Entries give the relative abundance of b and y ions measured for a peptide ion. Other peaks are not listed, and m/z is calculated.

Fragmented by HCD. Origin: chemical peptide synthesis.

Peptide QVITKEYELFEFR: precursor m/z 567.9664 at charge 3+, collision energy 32
175.119 : 11 "y1+"
228.134 : 8 "b2+"
299.653 : 7 "y4++"
322.187 : 49 "y2+"
356.195 : 2 "y5++"
451.230 : 37 "y3+"
598.298 : 100 "y4+"
630.817 : 18 "y9++"
681.340 : 19 "y10++"
711.382 : 68 "y5+"
737.882 : 16 "y11++"
764.390 : 9 "b12++"
787.417 : 3 "y12++"
840.425 : 31 "y6+"
1003.488 : 28 "y7+"
1132.531 : 25 "y8+"
1260.626 : 5 "y9+"
1361.674 : 2 "y10+"

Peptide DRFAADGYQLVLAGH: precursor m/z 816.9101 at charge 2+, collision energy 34
156.077 : 100 "y1+"
213.098 : 78 "y2+"
272.135 : 4 "b2+"
284.135 : 43 "y3+"
367.167 : 2 "b7++"
397.219 : 26 "y4+"
419.204 : 1 "b3+"
448.698 : 8 "b8++"
490.241 : 3 "b4+"
496.288 : 6 "y5+"
512.728 : 12 "b9++"
561.278 : 8 "b5+"
569.270 : 10 "b10++"
609.372 : 2 "y6+"
618.804 : 2 "b11++"
676.305 : 37 "b6+"
733.326 : 12 "b7+"
759.397 : 2 "y14++"
896.390 : 10 "b8+"
957.515 : 1 "y9+"
1024.448 : 23 "b9+"
1137.532 : 16 "b10+"
1236.601 : 13 "b11+"
1349.685 : 8 "b12+"
1420.722 : 9 "b13+"
1477.743 : 13 "b14+"

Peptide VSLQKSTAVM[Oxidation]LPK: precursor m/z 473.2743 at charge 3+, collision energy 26
147.113 : 5 "y1+"
187.108 : 14 "b2+"
244.166 : 13 "y2+"
302.180 : 3 "y5++"
357.250 : 4 "y3+"
495.786 : 11 "y9++"
504.285 : 8 "y4+"
559.816 : 10 "y10++"
603.353 : 7 "y5+"
616.358 : 37 "y11++"
659.874 : 100 "y12++"
674.391 : 9 "y6+"
775.438 : 7 "y7+"
815.462 : 3 "b8+"
862.470 : 18 "y8+"
990.565 : 11 "y9+"

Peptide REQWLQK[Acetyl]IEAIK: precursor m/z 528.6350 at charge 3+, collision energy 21
147.113 : 18 "y1+"
260.197 : 4 "y2+"
287.184 : 6 "y5++"
300.648 : 27 "b4++"
331.234 : 8 "y3+"
357.190 : 49 "b5++"
372.237 : 14 "y6++"
414.210 : 20 "b3+"
421.219 : 17 "b6++"
436.266 : 33 "y7++"
460.277 : 24 "y4+"
492.808 : 16 "y8++"
506.272 : 67 "b7++"
562.814 : 12 "b8++"
573.361 : 50 "y5+"
585.848 : 6 "y9++"
600.289 : 100 "b4+"
627.336 : 14 "b9++"
662.854 : 27 "b10++"
713.373 : 49 "b5+"
719.396 : 11 "b11++"
743.466 : 74 "y6+"
841.432 : 13 "b6+"
871.525 : 99 "y7+"
984.609 : 7 "y8+"
1011.537 : 10 "b7+"
1324.701 : 2 "b10+"

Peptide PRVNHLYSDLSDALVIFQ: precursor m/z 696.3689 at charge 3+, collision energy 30
147.076 : 14 "y1+"
294.145 : 16 "y2+"
359.211 : 1 "b6++"
407.229 : 1 "y3+"
541.773 : 5 "b9++"
598.315 : 3 "b10++"
604.331 : 1 "b5+"
641.831 : 2 "b11++"
699.344 : 30 "b12++"
717.415 : 4 "b6+"
734.863 : 100 "b13++"
791.405 : 79 "b14++"
840.939 : 43 "b15++"
880.479 : 2 "b7+"
897.481 : 6 "b16++"

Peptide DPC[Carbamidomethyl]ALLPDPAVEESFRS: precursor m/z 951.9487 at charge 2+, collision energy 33
213.087 : 5 "b2+"
262.151 : 1 "y2+"
373.118 : 29 "b3+"
409.219 : 2 "y3+"
444.155 : 72 "b4+"
496.251 : 7 "y4+"
511.251 : 4 "y9++"
557.239 : 77 "b5+"
617.291 : 2 "y11++"
625.294 : 11 "y5+"
670.323 : 29 "b6+"
673.833 : 2 "y12++"
754.337 : 5 "y6+"
853.405 : 2 "y7+"
1021.495 : 100 "y9+"
1136.522 : 4 "y10+"
1233.575 : 78 "y11+"
1346.659 : 10 "y12+"
1459.743 : 1 "y13+"

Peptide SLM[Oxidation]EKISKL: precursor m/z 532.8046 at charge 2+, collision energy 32
132.102 : 22 "y1+"
201.123 : 75 "b2+"
260.197 : 34 "y2+"
347.229 : 37 "y3+"
348.159 : 24 "b3+"
432.747 : 88 "y7++"
460.313 : 26 "y4+"
467.257 : 19 "b8++"
477.201 : 19 "b4+"
489.289 : 33 "y8++"
588.408 : 31 "y5+"
605.296 : 33 "b5+"
717.451 : 53 "y6+"
805.412 : 32 "b7+"
864.486 : 100 "y7+"
933.507 : 9 "b8+"